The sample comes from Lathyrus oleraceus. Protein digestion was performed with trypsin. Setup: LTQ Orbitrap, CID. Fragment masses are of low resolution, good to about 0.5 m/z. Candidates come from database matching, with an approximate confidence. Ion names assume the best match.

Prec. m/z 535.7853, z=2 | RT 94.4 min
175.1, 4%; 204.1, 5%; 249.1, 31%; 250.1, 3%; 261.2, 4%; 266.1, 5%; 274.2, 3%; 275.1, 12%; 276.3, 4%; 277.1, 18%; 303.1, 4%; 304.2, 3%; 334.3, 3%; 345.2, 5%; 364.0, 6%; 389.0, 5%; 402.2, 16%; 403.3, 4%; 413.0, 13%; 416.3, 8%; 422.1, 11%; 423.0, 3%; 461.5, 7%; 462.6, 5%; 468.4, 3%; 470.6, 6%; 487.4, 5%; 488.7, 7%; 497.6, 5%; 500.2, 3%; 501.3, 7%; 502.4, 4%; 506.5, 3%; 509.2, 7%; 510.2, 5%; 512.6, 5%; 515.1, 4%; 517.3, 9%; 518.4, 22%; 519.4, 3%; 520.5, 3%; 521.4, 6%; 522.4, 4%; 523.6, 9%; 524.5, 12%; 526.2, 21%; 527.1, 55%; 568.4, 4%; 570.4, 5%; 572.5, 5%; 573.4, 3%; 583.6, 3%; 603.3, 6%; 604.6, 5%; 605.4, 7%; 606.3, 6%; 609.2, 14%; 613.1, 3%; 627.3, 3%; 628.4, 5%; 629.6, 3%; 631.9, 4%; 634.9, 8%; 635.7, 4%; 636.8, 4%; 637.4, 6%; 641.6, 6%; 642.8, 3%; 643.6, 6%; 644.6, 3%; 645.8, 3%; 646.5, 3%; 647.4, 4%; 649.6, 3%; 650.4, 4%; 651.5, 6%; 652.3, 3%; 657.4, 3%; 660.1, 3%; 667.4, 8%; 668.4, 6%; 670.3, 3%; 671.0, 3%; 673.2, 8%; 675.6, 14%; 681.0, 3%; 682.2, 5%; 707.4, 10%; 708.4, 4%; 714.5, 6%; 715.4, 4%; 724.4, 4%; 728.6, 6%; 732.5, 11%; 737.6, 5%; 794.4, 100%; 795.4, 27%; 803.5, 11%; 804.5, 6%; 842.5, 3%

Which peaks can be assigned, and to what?
y1 at 175.1, a2 at 249.1, b2 at 277.1, y2 at 303.1, y3 at 416.3, y4 at 487.4, b4-H2O at 509.2, parent-H2O++ at 527.1, y6 at 707.4, y6 iso1 at 708.4, y7 at 794.4, y7 iso1 at 795.4

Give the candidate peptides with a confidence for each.
YISYGALQR
Match confidence: 99%

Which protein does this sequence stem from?
Protein RALF-like 33 (KIW84_030540, A0A9D5AU34, Pisum sativum), residues 80 to 88.

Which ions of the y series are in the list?
y1, y2, y3, y4, y6 and y7.

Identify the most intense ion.
m/z 794.4 = y7; the last 7 residues (SYGALQR), charge 1+.